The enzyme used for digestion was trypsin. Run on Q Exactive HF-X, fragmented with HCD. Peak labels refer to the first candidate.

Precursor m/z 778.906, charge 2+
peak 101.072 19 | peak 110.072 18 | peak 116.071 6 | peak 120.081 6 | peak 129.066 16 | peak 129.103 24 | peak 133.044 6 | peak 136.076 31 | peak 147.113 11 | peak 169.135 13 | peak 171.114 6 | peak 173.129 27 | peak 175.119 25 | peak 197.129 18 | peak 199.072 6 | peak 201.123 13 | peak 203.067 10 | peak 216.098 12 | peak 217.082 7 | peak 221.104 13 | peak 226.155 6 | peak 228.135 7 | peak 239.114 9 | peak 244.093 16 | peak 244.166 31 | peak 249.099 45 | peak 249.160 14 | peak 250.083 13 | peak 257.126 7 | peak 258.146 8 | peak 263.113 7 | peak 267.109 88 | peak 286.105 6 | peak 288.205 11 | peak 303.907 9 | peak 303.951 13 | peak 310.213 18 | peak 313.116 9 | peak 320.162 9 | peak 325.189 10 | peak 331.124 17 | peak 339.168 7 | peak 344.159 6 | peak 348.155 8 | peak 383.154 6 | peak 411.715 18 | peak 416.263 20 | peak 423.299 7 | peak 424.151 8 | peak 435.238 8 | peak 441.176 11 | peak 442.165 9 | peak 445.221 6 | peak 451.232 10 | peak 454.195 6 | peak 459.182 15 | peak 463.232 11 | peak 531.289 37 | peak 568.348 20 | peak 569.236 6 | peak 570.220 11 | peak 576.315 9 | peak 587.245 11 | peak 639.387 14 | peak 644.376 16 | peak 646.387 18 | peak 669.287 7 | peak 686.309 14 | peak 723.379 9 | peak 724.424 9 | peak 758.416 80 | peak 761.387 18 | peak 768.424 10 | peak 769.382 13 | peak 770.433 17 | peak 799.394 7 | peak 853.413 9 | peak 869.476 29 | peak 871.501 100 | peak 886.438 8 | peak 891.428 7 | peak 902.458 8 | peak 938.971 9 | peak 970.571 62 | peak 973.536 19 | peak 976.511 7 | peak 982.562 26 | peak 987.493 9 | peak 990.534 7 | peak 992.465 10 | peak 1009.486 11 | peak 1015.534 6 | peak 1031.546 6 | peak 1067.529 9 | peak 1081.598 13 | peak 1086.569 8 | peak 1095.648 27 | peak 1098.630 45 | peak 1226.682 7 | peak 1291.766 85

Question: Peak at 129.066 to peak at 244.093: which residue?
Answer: They sit 115.027 apart, and that matches aspartate (D) (residue mass 115.027).

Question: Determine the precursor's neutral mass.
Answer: 1555.797 Da, where the mass equals 2 times (m/z − 1.00728).

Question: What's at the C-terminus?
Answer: The residue is arginine (R).

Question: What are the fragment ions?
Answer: 175.119 y1 +R; 288.205 y2 +L; 416.263 y3 +Q; 531.289 y4 +D; 644.376 y5 +I; 758.416 y6 +N; 871.501 y7 +I; 970.571 y8 +V; 1098.630 y9 +Q; 1226.682 y10 +Q; 129.066 b2 +GA; 244.093 b3 +D; 331.124 b4 +S; 459.182 b5 +Q; 587.245 b6 +Q; 686.309 b7 +V; 799.394 b8 +I; 1081.598 y9-NH3; 313.116 b4-H2O; 441.176 b5-H2O; 569.236 b6-H2O; 570.220 b6-NH3; 669.287 b7-NH3; 1009.486 b10-NH3; 101.072 a2; 216.098 a3; 344.159 internal SQQ

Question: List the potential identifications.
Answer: GADSQQVINIDQLR - almost certain

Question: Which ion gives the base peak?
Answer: m/z 871.501 is due to y7, that is, the last 7 residues (INIDQLR), charge 1+.

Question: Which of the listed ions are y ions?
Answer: y1, y2, y3, y4, y5, y6, y7, y8, y9 and y10.